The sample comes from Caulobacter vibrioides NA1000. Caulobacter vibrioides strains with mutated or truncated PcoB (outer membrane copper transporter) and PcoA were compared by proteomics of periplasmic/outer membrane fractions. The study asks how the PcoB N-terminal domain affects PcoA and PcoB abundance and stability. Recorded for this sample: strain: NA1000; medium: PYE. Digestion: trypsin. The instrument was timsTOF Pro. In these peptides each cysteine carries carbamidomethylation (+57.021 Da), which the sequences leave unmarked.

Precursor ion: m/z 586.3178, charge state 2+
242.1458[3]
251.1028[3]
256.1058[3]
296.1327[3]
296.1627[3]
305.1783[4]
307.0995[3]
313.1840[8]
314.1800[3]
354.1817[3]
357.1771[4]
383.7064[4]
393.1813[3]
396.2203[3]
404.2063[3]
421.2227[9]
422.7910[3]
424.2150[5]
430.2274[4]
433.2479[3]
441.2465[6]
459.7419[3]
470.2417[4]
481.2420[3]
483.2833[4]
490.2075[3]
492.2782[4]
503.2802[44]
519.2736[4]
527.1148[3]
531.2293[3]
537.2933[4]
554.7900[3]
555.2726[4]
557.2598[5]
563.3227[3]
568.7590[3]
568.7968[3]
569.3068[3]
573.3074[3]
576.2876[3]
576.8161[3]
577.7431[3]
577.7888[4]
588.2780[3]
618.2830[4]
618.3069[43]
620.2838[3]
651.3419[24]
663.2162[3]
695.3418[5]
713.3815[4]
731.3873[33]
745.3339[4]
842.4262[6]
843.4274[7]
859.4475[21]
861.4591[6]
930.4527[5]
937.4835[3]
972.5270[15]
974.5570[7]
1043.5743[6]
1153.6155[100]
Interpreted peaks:
- 305.1783: y3
- 503.2802: y5
- 618.3069: y6
- 731.3873: y7
- 859.4475: y8
- 430.2274: y8++
- 972.5270: y9
- 1043.5743: y10
- 313.1840: b3
- 441.2465: b4
- 713.3815: y7-H2O
- 842.4262: y8-NH3
- 421.2227: y8-H2O++
- 296.1627: b3-NH3
- 424.2150: b4-NH3
- 537.2933: b5-NH3
- 651.3419: b6-H2O
- 357.1771: QID internal
- 843.4274: y8-NH3 13C
Ranking: {"QALQIDPTSAK": "99%"}
Formula: C50H86N14O18 | Precursor error: -2.9 ppm | Explained intensity: 49% | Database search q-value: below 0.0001 | Source protein: Thioredoxin (CCNA_00109, A0A0H3C5Z7) | Stretches of unproven order: P7-T8, S9-K11